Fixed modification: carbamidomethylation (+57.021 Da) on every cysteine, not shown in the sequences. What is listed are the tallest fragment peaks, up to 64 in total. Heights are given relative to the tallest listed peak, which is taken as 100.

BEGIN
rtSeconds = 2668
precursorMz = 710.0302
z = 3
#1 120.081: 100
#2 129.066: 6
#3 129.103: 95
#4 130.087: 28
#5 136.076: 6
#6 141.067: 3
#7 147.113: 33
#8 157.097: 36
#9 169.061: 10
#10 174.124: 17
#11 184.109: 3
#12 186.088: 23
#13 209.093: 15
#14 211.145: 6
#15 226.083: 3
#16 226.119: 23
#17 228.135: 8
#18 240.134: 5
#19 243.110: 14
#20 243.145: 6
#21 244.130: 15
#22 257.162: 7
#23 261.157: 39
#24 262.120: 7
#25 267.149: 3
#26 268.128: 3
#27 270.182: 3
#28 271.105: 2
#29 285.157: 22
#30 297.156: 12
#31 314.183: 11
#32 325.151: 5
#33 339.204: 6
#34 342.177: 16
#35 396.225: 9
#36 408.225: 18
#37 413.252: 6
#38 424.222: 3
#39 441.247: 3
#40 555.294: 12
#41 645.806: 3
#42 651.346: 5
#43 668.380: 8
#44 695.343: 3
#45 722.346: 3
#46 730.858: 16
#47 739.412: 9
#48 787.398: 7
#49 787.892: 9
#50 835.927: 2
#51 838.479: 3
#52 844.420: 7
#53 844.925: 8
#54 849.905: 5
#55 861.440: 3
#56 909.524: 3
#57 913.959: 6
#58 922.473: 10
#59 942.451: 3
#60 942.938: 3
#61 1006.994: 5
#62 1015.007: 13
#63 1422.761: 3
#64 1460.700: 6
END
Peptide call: VGQGVINPLSSEAVALFFNK plus a calcium ion in place of two protons (+37.947 Da), site not determined
Estimated confidence: 90%
Could also be: nothing close
Protein match: Scleritin (I1VRM5); Observed mass: 2127.069 Da
Ions assigned: F immonium 120.081, a2 129.103, y1-17 130.087, y1 147.113, b2 157.097, int. GQ 186.088, int. PL 211.145, int. IN 228.135, int. GQG 243.110, y2-18 243.145, y2-17 244.130, a3 257.162, y2 261.157, int. FN 262.120, b3-18 267.149, b3-17 268.128, int. GVI 270.182, b3 285.157, a4 314.183, b4-17 325.151, b4 342.177, y3 408.225, a5 413.252, b5-17 424.222, b5 441.247, y4 555.294, b7-17 651.346, b7 668.380, y13-17(2+) 722.346, y13(2+) 730.858, y6 739.412, y14(2+) 787.892, y7 838.479, y15(2+) 844.420, y15(2+) 13C 844.925, y8 909.524, y17-17(2+) 913.959, y17(2+) 922.473, y19(2+) 1015.007, b15 1460.700

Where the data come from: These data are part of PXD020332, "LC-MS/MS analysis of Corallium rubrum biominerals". This sample is of Corallium rubrum origin. The sample: material: axial skeleton; extract: soluble organic matrix (acetic acid soluble); setting: aquarium-cultured colonies, 18 °C seawater. Protein cleavage by trypsin. MS instrument: Q Exactive HF.